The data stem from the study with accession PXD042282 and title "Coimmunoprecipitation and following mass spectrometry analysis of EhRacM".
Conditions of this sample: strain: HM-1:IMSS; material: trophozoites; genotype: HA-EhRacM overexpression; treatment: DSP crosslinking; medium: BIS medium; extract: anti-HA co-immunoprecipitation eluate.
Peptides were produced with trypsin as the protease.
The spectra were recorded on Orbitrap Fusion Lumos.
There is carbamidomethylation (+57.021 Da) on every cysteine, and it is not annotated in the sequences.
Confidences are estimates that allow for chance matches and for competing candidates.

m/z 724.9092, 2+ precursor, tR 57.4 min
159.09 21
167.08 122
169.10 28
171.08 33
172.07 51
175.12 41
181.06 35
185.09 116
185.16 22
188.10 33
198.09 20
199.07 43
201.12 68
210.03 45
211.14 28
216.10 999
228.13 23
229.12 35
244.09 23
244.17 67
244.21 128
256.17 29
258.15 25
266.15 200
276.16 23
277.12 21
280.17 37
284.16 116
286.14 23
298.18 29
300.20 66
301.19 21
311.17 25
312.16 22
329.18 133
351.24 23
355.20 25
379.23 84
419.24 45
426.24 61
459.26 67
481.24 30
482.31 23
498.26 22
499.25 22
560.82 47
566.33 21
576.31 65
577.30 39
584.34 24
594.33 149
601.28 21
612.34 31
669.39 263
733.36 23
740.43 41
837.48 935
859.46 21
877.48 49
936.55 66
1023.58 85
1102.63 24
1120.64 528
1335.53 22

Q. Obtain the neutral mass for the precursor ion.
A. Computed: 1447.804 Da. Method: (m/z − 1.00728) × 2.

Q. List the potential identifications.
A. TNLPSVPAPISQPK
Est. probability: 99%

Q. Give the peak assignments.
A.
216.10	b2
837.48	y8
1120.64	y11
669.39	y6
266.15	internal PAP
594.33	b6-H2O
329.18	b3
167.08	internal PS-H2O
284.16	internal PSV
185.09	internal PS
1023.58	y10
379.23	internal PAPI
201.12	internal IS
459.26	y4
244.17	y2
936.55	y9
426.24	b4
877.48	b9
560.82	y11++
419.24	y8++
199.07	b2-NH3
740.43	y7
280.17	internal LPS-H2O
188.10	a2
612.34	b6
298.18	internal LPS
169.10	internal PA
211.14	internal LP
355.20	y3-NH3
311.17	b3-H2O
1102.63	y11-H2O
584.34	a6
228.13	internal NL
312.16	b3-NH3
301.19	a3
859.46	b9-H2O
198.09	b2-H2O